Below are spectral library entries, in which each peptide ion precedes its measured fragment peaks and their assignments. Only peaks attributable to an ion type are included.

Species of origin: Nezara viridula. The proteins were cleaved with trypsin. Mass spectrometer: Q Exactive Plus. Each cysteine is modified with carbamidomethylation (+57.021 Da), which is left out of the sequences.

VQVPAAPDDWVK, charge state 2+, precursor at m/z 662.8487
	129.102; 32 "y1-H2O+"
	130.086; 17 "y1-NH3+"
	141.102; 16 "PA-CO internal"
	147.113; 32 "y1+"
	169.097; 34 "PA internal"
	169.133; 11 "VP-CO internal"
	197.128; 21 "VP internal"
	200.139; 39 "a2+"
	211.107; 125 "b2-NH3+"
	228.134; 999 "b2+"
	240.134; 47 "PAA internal"
	309.192; 10 "b3-H2O+"
	327.202; 158 "b3+"
	328.114; 19 "PDD internal"
	339.202; 28 "VPAA internal"
	432.258; 30 "y3+"
	499.750; 152 "y9++"
	514.193; 20 "PDDW internal"
	547.287; 39 "y4+"
	567.241; 39 "PAAPDD internal"
	613.258; 30 "PDDWV internal"
	759.366; 178 "y6+"
	830.404; 88 "y7+"
	901.437; 56 "y8+"
	980.482; 16 "y9-H2O+"
	998.492; 644 "y9+"
	1097.561; 118 "y10+"
Confidence: 99%